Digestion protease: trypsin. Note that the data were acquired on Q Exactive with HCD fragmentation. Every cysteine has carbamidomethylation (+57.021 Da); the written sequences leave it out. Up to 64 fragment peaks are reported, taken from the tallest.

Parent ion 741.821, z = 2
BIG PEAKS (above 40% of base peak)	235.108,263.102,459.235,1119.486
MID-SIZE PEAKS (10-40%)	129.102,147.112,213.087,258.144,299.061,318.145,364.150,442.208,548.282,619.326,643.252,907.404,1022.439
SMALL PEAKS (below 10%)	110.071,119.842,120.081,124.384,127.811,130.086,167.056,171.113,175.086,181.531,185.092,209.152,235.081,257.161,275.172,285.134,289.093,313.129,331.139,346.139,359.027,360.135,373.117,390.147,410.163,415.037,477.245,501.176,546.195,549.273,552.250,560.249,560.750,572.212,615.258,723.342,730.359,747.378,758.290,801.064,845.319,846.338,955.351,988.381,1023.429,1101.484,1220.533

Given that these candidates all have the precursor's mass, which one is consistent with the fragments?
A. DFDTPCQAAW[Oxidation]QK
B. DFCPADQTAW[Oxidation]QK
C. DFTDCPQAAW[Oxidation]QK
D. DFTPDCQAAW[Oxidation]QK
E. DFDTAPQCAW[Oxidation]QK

(D)
Counting the matched b and y ions gives 9 for A, 6 for B, 11 for C, 13 for D and 6 for E.

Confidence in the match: good, 90%
Explained peaks:
mz,ion
147.112,y1
275.172,y2
477.245,y3
548.282,y4
619.326,y5
747.378,y6
907.404,y7
1022.439,y8
1119.486,y9
560.249,y9^2
1220.533,y10
263.102,b2
364.150,b3
129.102,y1-H2O
130.086,y1-NH3
257.161,y2-H2O
258.144,y2-NH3
459.235,y3-H2O
730.359,y6-NH3
1101.484,y9-H2O
346.139,b3-H2O
988.381,b9-H2O
235.108,a2
185.092,int. PD-CO
213.087,int. PD
331.139,int. W[Oxidation]Q
360.135,int. CQA
373.117,int. PDC
501.176,int. PDCQ
572.212,int. PDCQA
643.252,int. PDCQAA
120.081,Imm-F
560.750,y9^2 M+1